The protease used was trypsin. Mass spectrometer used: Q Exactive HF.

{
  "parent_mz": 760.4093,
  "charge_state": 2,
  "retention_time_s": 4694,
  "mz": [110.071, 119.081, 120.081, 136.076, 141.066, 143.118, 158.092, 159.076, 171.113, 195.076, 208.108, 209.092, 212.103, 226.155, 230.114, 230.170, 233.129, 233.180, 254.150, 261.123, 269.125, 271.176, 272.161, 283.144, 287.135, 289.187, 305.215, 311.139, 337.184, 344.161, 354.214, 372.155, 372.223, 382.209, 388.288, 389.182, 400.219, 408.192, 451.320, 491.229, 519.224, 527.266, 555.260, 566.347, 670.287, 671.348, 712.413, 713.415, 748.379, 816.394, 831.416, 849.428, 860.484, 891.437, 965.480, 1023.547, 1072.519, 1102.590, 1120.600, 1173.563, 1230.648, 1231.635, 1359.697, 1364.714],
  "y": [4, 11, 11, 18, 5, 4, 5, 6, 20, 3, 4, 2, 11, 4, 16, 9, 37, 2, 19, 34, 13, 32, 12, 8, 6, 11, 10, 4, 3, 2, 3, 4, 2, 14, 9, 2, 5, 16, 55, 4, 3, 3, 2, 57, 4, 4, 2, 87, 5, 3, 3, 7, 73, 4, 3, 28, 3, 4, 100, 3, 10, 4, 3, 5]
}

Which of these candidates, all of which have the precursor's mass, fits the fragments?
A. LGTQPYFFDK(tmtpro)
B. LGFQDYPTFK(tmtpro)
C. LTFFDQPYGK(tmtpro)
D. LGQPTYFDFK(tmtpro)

Best fit: A

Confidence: 99%
Ion assignments:
451.320: y1
566.347: y2
713.415: y3
860.484: y4
1023.547: y5
1120.600: y6
171.113: b2
272.161: b3
400.219: b4
1102.590: y6-H2O
1230.648: y7-H2O
1231.635: y7-NH3
254.150: b3-H2O
382.209: b4-H2O
143.118: a2
372.223: a4
141.066: int GT-H2O
159.076: int GT
212.103: int TQ-H2O
230.114: int TQ
233.129: int PY-CO
261.123: int PY
269.125: int GTQ-H2O
283.144: int YF-CO
287.135: int GTQ
311.139: int YF
389.182: int QPY
408.192: int PYF
555.260: int PYFF
670.287: int PYFFD
120.081: Imm-F
136.076: Imm-Y
305.215: intact tag